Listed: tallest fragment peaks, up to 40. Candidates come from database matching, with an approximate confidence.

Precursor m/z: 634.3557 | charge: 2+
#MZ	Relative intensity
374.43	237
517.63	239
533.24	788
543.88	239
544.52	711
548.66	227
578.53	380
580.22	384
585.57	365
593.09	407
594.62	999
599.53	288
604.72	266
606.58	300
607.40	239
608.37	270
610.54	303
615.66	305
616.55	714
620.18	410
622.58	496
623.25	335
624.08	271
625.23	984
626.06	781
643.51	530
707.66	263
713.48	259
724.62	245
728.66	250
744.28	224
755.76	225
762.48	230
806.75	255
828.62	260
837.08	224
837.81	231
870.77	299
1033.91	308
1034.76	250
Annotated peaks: 374.43 -> y3, 544.52 -> y5, 643.51 -> y6, 870.77 -> y8, 1033.91 -> y9, 517.63 -> y9(2+), 724.62 -> b6, 608.37 -> b5-NH3, 1034.76 -> y9+i
Putative IDs:
  FSYNLVGILNK | near certain, 99%
PTMs: none | Calculated monoisotopic mass: 1266.6972 Da | Mass error: -0.3 ppm | Explained intensity: 21% | Cleavages seen: 5 of 10

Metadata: Organism(s): Selaginella moellendorffii. Sample details: run type: fraction series; material: green tissue; extract: native protein extract, size exclusion chromatography; fraction: SEC fraction 12. Peptides were produced with trypsin as the protease. The mass spectrometer used for acquisition was Orbitrap Fusion Lumos. Fragment tolerance: 0.5 m/z.